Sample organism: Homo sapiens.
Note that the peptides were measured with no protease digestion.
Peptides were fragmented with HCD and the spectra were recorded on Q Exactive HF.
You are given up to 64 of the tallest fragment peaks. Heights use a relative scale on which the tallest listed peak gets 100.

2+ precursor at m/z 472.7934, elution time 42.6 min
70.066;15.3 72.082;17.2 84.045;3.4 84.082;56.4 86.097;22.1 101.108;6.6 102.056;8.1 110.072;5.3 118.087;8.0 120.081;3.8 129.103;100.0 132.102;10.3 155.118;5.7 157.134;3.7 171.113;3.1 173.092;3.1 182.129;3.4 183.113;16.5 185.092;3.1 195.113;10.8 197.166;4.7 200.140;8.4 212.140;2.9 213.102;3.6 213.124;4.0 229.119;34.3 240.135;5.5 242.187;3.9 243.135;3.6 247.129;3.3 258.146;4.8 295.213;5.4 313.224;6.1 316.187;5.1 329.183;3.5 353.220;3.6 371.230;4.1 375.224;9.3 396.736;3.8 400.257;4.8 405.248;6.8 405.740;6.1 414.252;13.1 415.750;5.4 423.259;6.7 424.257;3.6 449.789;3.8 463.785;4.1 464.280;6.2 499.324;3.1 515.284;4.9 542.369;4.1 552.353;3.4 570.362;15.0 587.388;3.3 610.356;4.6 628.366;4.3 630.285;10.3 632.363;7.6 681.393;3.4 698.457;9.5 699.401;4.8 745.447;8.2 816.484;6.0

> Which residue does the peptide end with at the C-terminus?
It is valine (V).

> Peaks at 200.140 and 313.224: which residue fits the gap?
For a gap of 113.084, the match is leucine or isoleucine (L/I), with residue mass 113.084.

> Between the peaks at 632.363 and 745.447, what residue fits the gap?
The gap amounts to 113.084; the matching residue is leucine or isoleucine (L/I) at residue mass 113.084.

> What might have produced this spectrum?
KAIGSLKEV - high

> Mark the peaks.
72.082	imm. V
84.045	imm. E-H2O
84.082	imm. K-NH3
86.097	imm. L/I
101.108	a1
102.056	imm. E
118.087	y1
182.129	b2-H2O
183.113	b2-NH3
200.140	b2
229.119	y2-H2O
240.135	int(IGS-H2O)
247.129	y2
258.146	int(IGS)
295.213	b3-H2O
313.224	b3
329.183	int(AIGS)
353.220	b4-NH3
371.230	int(LKE)
375.224	y3
405.248	b8-H2O++
405.740	b8-NH3++
414.252	b8++
463.785	prec-H2O++
464.280	prec-NH3++
542.369	a6
552.353	b6-H2O
570.362	b6
632.363	y6
698.457	b7
745.447	y7
816.484	y8